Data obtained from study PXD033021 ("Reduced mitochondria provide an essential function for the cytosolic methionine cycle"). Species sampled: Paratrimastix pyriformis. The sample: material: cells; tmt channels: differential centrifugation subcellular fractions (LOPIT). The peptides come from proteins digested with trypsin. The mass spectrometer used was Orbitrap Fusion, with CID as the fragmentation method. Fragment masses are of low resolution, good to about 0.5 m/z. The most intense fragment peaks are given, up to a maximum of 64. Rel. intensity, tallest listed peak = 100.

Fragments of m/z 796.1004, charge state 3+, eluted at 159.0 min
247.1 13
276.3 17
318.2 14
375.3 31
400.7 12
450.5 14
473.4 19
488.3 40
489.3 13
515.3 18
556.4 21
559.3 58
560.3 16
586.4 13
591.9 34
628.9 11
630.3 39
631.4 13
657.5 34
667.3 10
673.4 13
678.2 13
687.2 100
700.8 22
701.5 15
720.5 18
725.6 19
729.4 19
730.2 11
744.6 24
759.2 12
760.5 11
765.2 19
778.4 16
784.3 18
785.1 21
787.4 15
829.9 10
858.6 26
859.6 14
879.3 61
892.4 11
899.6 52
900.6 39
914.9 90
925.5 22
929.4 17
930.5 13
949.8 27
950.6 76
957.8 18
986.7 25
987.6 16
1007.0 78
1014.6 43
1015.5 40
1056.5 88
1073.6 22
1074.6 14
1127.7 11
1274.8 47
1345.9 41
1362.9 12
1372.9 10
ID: [TMT6plex]-TDVAALVDPAMSGAEVAALVTR
P(correct): 0.99
Elemental formula: C100[13C]4H177N26[15N]O34S
Calculated mass: 2385.2777 Da
Mass error: +0.7 ppm
Matched intensity: 64%
Bonds covered: 13 of 21
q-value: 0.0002
Protein match: DNA double-strand break repair Rad50 ATPase (PAPYR_7345, A0ABQ8UIM0)
Organism: Paratrimastix pyriformis
Neutral mass: 2385.279 Da
Assigned peaks:
276.3	y2
375.3	y3
450.5	b7^2+
488.3	y4
489.3	y4 M+1
559.3	y5
560.3	y5 M+1
591.9	b10^2+
630.3	y6
631.4	y6 M+1
657.5	b11^2+
687.2	y14^2+
700.8	b12^2+
720.5	b13-H2O^2+
729.4	y7 or b13^2+
744.6	y15^2+
765.2	b14^2+
785.1	y16-H2O^2+
829.9	b15^2+
858.6	y8
859.6	y8 M+1
879.3	b16^2+
899.6	b7
914.9	b17^2+
929.4	y9
930.5	y9 M+1
986.7	y10
987.6	y10 M+1
1007.0	b19^2+
1014.6	b8
1056.5	b20^2+
1073.6	y11
1074.6	y11 M+1